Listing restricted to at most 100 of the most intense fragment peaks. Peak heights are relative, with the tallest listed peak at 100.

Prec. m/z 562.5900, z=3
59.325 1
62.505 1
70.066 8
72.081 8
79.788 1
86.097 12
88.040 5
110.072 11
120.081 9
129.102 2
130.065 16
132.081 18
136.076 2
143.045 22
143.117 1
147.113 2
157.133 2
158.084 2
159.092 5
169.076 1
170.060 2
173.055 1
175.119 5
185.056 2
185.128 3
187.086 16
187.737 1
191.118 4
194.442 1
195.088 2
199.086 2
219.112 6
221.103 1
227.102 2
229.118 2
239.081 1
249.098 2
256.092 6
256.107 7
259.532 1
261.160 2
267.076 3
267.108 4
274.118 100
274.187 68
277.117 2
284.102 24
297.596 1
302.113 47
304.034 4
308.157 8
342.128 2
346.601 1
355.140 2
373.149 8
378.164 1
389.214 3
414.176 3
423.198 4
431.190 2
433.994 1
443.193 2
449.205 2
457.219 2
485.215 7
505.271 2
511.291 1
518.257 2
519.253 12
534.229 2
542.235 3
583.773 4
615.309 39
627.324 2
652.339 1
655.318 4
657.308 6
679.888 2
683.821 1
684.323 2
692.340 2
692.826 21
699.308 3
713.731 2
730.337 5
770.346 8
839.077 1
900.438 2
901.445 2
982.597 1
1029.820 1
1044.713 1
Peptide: DWAFEHGIDPEDVR, very strong
Precursor error: +0.0 ppm; Cleavages seen: 11 of 13; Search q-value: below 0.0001; Source protein: Phosphoketolase (CNAG_06923, J9VR37); Taxon: Cryptococcus neoformans; Neutral mass: 1684.748 Da
Matched peaks:
- Imm-P, 70.066
- Imm-V, 72.081
- Imm-L/I, 86.097
- a1+, 88.040
- Imm-H, 110.072
- Imm-F, 120.081
- Imm-W, 159.092
- y1+, 175.119
- AF-CO internal, 191.118
- HG internal, 195.088
- AF internal, 219.112
- PE internal, 227.102
- ID internal, 229.118
- EH-H2O internal, 249.098
- EH internal, 267.108
- a2+, 274.118
- y2+, 274.187
- FE internal, 277.117
- b2-H2O+, 284.102
- b2+, 302.113
- y5++, 308.157
- DPE internal, 342.128
- b3-H2O+, 355.140
- b3+, 373.149
- y3+, 389.214
- FEH internal, 414.176
- HGID internal, 423.198
- AFEH internal, 485.215
- y4+, 518.257
- y9++, 519.253
- y10++, 583.773
- y5+, 615.309
- y11++, 657.308
- y12-H2O++, 683.821
- y12-H2O++ iso1, 684.323
- y12++, 692.826
- y6+, 730.337
- y8+, 900.438

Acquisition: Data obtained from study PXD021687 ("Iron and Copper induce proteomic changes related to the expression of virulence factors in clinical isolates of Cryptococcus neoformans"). Sample from Cryptococcus neoformans VNI. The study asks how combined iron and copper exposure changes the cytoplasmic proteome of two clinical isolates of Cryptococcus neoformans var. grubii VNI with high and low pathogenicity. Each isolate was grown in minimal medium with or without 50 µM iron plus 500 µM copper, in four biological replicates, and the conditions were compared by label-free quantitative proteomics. The digesting enzyme was trypsin. Mass spectrometer: Q Exactive HF.